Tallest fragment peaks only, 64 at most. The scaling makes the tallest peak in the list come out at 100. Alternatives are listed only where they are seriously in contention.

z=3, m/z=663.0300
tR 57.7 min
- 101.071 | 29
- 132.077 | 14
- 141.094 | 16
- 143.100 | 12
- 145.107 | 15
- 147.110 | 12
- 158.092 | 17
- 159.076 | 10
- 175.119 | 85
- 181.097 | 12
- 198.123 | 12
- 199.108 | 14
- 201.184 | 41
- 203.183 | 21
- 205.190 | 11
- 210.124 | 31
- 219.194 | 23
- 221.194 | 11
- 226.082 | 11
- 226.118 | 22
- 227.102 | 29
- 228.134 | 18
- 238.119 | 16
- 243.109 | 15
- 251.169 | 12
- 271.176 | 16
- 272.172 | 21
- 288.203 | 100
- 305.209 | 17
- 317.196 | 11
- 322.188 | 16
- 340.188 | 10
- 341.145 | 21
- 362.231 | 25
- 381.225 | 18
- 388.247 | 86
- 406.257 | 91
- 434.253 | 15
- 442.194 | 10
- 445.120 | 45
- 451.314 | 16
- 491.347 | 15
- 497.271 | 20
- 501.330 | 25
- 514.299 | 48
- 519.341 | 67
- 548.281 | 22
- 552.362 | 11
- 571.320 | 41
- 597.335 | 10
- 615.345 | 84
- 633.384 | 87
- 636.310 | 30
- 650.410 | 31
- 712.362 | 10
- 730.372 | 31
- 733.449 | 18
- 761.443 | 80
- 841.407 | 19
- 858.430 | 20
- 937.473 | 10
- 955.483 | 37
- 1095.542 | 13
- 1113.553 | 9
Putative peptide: [iTRAQ8plex]-TLNQLGTPQDTPELR (99%)
Precursor mass error: -0.4 ppm | Explained intensity: 65% | Source protein: Syntaxin-7 (Stx7, O70257) | Location: 35-49 | Residues the ladder does not order: G6-T7, P12-E13
Identified fragments: y2 (288.20); b1 (406.26); b3 (633.38); y1 (175.12); y5 (615.35); b4 (761.44); b2 (519.34); y4 (514.30); y8 (955.48); y6 (730.37); int PE (227.10); imm(Q) (101.07); b2-H2O (501.33); y10-H2O^2 (548.28); int PQ (226.12); int PQD (341.15); y7 (858.43); y4-NH3 (497.27); y7-NH3 (841.41); int LN (228.13); a4 (733.45); tag ion (305.21); y1-NH3 (158.09); y2-NH3 (271.18); int NQ (243.11); a2 (491.35); int TP (199.11); y10-H2O (1095.54); int PQ-CO (198.12); int TP-H2O (181.10); int TPQD (442.19); int GT (159.08); y5-H2O (597.34); y8-H2O (937.47); int PEL (340.19); y6-H2O (712.36); y10 (1113.55)

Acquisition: Sample from Rattus rattus. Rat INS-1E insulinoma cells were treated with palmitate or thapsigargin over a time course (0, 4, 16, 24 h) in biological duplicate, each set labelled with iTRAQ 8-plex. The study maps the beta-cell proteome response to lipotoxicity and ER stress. Sample details: material: INS-1E insulinoma cells; strain: INS-1E. The sample was digested using trypsin. Mass spectrometer: LTQ Orbitrap Velos. Fragmentation method: HCD.